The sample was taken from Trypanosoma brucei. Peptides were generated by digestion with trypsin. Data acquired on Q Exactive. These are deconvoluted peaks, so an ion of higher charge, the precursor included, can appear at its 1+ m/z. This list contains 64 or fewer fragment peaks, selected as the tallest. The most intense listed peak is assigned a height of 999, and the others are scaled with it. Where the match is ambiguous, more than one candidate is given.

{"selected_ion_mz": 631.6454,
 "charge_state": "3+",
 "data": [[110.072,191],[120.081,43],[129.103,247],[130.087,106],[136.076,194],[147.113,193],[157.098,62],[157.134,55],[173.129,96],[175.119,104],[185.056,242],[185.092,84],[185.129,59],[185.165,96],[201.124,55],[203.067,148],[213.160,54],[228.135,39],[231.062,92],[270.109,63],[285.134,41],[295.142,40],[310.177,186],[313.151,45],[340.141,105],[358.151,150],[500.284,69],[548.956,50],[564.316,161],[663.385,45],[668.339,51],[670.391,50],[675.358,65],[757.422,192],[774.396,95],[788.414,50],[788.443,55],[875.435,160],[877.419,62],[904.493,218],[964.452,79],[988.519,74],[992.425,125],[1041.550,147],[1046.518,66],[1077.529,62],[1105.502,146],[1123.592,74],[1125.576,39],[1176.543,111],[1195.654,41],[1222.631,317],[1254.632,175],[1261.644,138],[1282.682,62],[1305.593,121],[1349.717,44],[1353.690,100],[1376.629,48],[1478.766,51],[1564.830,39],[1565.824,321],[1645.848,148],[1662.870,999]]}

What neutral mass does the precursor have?
Taking the proton mass 1.00728 off the m/z and then multiplying by 3 gives 1891.914 Da.

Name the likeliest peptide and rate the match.
- DDPSQKPHLTSFMVYK - near certain

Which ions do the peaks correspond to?
imm. H 110.072
imm. F 120.081
y1-H2O 129.103
y1-NH3 130.087
imm. Y 136.076
y1 147.113
internal PS-CO 157.098
internal PS 185.092
a2 203.067
b2 231.062
internal PSQ-H2O 295.142
y2 310.177
internal PSQ 313.151
internal PSQKPH 675.358
y7 875.435
y8 988.519
y9 1125.576
y10 1222.631
y13 1565.824
y14-NH3 1645.848
y14 1662.870

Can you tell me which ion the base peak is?
m/z 1662.870 is labelled y14, which refers to the last 14 residues (PSQKPHLTSFMVYK), charge 1+.

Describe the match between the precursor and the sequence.
Theoretical m/z = 631.6452, thus error = +0.3 ppm.